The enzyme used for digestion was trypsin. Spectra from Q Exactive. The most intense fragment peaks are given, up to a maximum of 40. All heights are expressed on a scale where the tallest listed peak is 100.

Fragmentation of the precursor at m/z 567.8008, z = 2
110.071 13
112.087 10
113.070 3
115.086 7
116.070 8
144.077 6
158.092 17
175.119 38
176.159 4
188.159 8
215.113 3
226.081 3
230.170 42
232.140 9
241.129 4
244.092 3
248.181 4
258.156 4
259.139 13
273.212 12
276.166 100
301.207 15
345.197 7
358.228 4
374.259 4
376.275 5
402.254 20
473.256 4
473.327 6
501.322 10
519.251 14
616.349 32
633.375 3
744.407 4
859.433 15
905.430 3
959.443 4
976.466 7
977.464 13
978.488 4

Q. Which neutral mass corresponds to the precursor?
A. 1133.587 Da, found by subtracting 1.00728 from the m/z and multiplying the difference by 2.

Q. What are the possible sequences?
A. (+229.16)-ATVN(+0.98)QDTR
Confidence: 99%

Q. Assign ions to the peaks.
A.
175.119 → y1
276.166 → y2
519.251 → y4
301.207 → b1
402.254 → b2
501.322 → b3
616.349 → b4
744.407 → b5
859.433 → b6
158.092 → y1-NH3
258.156 → y2-H2O
259.139 → y2-NH3
273.212 → a1
374.259 → a2
473.327 → a3
244.092 → int. N(+0.98)Q
112.087 → R-NH3 immonium
230.170 → whole tag

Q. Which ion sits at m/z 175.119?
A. Peak at m/z 175.119, assigned y1: the last residue (R), charge 1+.

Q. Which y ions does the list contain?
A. y1, y2 and y4.